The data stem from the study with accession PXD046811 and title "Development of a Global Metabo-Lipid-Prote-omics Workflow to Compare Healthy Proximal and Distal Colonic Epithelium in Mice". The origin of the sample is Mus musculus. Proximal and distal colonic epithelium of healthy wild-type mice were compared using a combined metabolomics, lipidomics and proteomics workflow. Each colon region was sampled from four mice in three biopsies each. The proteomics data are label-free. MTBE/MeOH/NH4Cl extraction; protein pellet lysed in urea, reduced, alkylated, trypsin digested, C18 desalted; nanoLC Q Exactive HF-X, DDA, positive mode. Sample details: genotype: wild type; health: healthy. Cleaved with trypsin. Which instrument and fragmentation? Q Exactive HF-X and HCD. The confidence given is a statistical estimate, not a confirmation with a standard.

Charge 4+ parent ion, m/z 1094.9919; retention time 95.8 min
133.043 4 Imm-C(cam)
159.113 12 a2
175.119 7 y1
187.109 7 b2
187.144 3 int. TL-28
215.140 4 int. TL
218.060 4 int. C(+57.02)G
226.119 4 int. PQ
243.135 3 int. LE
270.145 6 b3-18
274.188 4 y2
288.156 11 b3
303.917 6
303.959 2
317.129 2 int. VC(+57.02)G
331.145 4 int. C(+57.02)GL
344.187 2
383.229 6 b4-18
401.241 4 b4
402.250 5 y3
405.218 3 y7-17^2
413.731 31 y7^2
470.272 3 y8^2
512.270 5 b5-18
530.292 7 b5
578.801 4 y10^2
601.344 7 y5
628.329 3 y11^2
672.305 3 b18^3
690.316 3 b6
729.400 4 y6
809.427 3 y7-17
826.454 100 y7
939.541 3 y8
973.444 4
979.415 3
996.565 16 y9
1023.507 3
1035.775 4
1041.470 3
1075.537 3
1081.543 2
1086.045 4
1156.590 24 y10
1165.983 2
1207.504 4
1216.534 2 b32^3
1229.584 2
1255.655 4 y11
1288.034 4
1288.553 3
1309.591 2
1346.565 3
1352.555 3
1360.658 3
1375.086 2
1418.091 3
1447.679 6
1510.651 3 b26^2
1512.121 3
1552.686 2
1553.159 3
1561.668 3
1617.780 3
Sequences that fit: {"SVTLEC(+57.02)PDGSELSHTYTHIESC(+57.02)LC(+57.02)QDTVC(+57.02)GLPQAQQVR picked at isotope +1": "40%", "SVTLEC(+57.02)PDGSELSHTYTHIESC(+57.02)LC(+57.02)Q(+0.98)DTVC(+57.02)GLPQAQQVR": "30%"}